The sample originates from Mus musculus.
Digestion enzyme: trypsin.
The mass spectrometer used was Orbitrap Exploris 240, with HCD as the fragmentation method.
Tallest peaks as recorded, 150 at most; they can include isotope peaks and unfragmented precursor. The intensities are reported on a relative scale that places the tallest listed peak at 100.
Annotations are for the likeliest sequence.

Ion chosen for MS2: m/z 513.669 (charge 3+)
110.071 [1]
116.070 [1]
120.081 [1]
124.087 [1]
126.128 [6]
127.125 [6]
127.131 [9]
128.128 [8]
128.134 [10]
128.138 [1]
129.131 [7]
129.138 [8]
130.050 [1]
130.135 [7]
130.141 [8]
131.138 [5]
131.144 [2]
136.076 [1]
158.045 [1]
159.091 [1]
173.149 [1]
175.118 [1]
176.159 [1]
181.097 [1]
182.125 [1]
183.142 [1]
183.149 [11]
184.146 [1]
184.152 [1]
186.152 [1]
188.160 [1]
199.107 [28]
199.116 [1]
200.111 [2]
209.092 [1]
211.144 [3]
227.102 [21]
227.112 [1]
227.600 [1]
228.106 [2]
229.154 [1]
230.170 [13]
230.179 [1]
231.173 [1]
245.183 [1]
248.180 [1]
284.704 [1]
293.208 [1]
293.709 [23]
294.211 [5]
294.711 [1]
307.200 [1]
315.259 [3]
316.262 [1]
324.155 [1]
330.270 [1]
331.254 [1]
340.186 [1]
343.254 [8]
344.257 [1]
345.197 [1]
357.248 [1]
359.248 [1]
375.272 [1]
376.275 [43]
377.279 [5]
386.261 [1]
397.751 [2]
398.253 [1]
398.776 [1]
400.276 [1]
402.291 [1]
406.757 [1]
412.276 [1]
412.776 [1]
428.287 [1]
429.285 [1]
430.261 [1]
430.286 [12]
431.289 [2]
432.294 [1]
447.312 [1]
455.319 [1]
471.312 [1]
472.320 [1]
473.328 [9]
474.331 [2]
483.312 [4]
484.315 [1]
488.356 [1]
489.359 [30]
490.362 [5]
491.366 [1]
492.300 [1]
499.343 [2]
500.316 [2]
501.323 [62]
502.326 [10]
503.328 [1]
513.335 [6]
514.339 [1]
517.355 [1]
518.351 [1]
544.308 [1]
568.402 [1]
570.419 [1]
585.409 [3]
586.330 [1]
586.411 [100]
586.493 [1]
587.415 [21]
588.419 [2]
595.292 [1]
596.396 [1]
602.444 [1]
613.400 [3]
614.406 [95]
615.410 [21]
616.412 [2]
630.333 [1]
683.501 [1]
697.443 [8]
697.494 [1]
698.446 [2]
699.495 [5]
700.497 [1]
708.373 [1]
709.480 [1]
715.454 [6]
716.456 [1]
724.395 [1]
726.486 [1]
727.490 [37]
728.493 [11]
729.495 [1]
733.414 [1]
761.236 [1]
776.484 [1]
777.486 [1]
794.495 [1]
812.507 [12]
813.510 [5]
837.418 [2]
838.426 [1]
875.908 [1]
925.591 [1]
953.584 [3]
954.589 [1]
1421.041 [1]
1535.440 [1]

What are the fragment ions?
* 376.275 = y1 +K[TMT6plex]
* 489.359 = y2 +L
* 245.183 = y2++
* 586.411 = y3 +P
* 293.709 = y3++
* 715.454 = y4 +E
* 812.507 = y5 +P
* 406.757 = y5++
* 925.591 = y6 +L
* 343.254 = b1 +[TMT6plex]-L
* 430.286 = b2 +S
* 501.323 = b3 +A
* 614.406 = b4 +L
* 727.490 = b5 +L
* 953.584 = b7 +PE
* 359.248 = y1-NH3
* 568.402 = y3-H2O
* 697.443 = y4-H2O
* 794.495 = y5-H2O
* 397.751 = y5-H2O++
* 412.276 = b2-H2O
* 483.312 = b3-H2O
* 596.396 = b4-H2O
* 709.480 = b5-H2O
* 315.259 = a1
* 402.291 = a2
* 473.328 = a3
* 699.495 = a5
* 183.149 = internal LP-CO
* 199.107 = internal PE-CO
* 209.092 = internal PE-H2O
* 211.144 = internal LP
* 227.102 = internal PE
* 324.155 = internal PEP
* 340.186 = internal LPE
* 230.170 = whole tag
* 126.128 = tag reporter
* 127.125 = tag reporter
* 127.131 = tag reporter
* 128.128 = tag reporter
* 128.134 = tag reporter
* 128.138 = tag reporter
* 129.131 = tag reporter
* 129.138 = tag reporter
* 130.135 = tag reporter
* 130.141 = tag reporter
* 131.138 = tag reporter
* 131.144 = tag reporter
* 184.152 = internal LP-CO isotope
* 200.111 = internal PE-CO isotope
* 228.106 = internal PE isotope
* 231.173 = whole tag isotope
* 294.211 = y3++ isotope
* 294.711 = y3++ 2nd isotope
* 316.262 = a1 isotope
* 344.257 = b1 isotope
* 377.279 = y1 isotope
* 398.253 = y5-H2O++ isotope
* 431.289 = b2 isotope
* 432.294 = b2 2nd isotope
* 474.331 = a3 isotope
* 484.315 = b3-H2O isotope
* 490.362 = y2 isotope
* 491.366 = y2 2nd isotope
* 502.326 = b3 isotope
* 503.328 = b3 2nd isotope
* 587.415 = y3 isotope
* 588.419 = y3 2nd isotope
* 615.410 = b4 isotope
* 616.412 = b4 2nd isotope
* 698.446 = y4-H2O isotope
* 700.497 = a5 isotope
* 716.456 = y4 isotope
* 728.493 = b5 isotope
* 729.495 = b5 2nd isotope
* 813.510 = y5 isotope
* 954.589 = b7 isotope

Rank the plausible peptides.
[TMT6plex]-LSALLPEPLK[TMT6plex] (99%)

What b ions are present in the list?
b1, b2, b3, b4, b5 and b7.

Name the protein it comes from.
Alanine--glyoxylate aminotransferase 2, mitochondrial (Agxt2, Q3UEG6), residues 152 to 161.

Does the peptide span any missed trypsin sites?
There are none.

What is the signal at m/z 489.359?
The signal at m/z 489.359 is annotated y2: the last 2 residues (LK), charge 1+.